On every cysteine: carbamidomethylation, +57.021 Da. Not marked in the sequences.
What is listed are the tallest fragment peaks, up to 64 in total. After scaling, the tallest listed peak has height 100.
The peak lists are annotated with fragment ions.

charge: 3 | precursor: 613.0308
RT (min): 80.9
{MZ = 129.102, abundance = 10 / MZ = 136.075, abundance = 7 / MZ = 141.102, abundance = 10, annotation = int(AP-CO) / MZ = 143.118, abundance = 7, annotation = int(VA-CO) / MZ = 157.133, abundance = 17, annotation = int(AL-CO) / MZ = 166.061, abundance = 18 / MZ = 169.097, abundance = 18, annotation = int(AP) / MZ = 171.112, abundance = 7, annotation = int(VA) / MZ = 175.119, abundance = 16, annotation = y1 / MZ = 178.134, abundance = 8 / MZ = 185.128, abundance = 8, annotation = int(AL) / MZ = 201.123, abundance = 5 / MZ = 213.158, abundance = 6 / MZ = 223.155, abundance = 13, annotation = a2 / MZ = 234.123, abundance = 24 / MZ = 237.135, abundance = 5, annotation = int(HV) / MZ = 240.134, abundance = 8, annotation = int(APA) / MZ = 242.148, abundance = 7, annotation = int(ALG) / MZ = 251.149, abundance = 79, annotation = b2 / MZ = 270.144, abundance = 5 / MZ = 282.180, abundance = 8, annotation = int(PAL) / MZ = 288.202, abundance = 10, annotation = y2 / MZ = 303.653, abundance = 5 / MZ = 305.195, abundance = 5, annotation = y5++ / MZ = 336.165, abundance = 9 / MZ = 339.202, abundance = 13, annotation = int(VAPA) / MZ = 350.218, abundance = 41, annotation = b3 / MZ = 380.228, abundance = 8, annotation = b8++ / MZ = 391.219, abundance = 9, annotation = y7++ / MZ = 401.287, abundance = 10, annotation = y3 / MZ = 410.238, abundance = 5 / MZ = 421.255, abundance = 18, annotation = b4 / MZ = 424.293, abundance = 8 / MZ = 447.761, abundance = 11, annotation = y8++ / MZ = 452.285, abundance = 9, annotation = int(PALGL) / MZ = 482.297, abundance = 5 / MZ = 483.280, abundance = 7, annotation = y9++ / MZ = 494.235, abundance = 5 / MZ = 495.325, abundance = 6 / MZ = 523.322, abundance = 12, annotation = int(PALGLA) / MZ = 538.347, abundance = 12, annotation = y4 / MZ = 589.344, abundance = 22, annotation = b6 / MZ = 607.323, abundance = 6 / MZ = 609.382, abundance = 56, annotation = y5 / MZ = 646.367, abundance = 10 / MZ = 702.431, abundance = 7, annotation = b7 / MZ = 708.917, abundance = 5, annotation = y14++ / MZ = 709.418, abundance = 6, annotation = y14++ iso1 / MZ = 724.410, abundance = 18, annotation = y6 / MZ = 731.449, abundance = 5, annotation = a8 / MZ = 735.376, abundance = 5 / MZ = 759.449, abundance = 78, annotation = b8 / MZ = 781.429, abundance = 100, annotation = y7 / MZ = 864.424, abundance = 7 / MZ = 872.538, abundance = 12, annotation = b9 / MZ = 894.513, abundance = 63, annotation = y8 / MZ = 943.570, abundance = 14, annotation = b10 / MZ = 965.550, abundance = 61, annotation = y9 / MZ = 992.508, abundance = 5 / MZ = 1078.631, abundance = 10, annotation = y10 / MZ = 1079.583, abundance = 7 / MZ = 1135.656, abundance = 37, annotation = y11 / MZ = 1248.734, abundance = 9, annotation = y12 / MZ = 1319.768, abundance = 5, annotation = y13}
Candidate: LHVAPALGLALGDAHILR (prob. 99%)
Modifications: none
Chemical formula: C84H141N25O21
Calculated monoisotopic mass: 1836.0734 Da
Precursor mass error: -1.5 ppm
Cleavages seen: 16 of 17
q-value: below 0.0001
Protein: carbonic anhydrase (IGS65_006230, A0AAX1K1F6)
Protein positions: 41-58
Protein's organism: Streptococcus mutans
Measured neutral mass: 1836.071 Da

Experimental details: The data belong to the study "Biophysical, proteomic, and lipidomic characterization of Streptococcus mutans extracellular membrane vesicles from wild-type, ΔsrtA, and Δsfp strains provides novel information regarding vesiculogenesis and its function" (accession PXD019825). Species: Streptococcus mutans serotype C. Experimental condition: material: cytoplasmic membrane; medium: Terleckyj defined medium; genotype: wild type. Enzyme: trypsin. Instrument of acquisition: Q Exactive HF.